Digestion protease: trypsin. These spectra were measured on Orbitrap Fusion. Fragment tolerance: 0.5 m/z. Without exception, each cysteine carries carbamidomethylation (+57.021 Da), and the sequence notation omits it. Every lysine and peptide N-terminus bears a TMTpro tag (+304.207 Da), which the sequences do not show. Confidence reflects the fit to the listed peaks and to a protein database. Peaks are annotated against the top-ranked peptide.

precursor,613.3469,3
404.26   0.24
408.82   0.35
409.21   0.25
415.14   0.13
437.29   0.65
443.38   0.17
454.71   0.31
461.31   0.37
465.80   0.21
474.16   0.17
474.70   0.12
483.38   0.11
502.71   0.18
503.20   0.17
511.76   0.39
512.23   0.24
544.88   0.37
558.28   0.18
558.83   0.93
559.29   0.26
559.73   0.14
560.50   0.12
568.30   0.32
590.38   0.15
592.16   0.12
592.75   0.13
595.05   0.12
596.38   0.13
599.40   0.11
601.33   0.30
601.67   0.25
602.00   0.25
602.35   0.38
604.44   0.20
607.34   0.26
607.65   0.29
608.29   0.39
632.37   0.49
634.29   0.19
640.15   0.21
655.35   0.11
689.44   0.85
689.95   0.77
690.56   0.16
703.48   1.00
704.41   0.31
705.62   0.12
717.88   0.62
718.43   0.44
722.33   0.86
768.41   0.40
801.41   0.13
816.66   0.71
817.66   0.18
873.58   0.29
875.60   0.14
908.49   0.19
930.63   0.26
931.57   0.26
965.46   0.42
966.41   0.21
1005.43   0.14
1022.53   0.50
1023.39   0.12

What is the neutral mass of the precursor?
It comes to 1837.019 Da, via (m/z − 1.00728) × 3.

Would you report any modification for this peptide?
No, there is none to report.

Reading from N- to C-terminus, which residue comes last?
Arginine, symbol R.

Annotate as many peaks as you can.
404.26 y3 +TQR; 461.31 y4 +G; 608.29 y5 +F; 722.33 y6 +N; 908.49 y7 +W; 454.71 y7²⁺; 965.46 y8 +G; 483.38 y8²⁺; 1022.53 y9 +G; 511.76 y9²⁺; 568.30 y10²⁺ +I; 632.37 b3 +TLL; 703.48 b4 +A; 816.66 b5 +I; 873.58 b6 +G; 930.63 b7 +G; 465.80 b7²⁺; 558.83 b8²⁺ +W; 689.44 b10²⁺ +NF; 717.88 b11²⁺ +G; 768.41 b12²⁺ +T; 604.44 a3; 704.41 b4+i; 817.66 b5+i; 966.41 y8+i; 1023.39 y9+i

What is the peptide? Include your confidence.
TLLAIGGWNFGTQR
Est. probability: 99%
Also possible: -

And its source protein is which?
Chitotriosidase-1 (CHIT1, F7E1Y2), residues 107 to 120 (other genes whose proteins hold it: 1).

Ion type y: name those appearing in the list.
y3, y4, y5, y6, y7, y8, y9 and y10.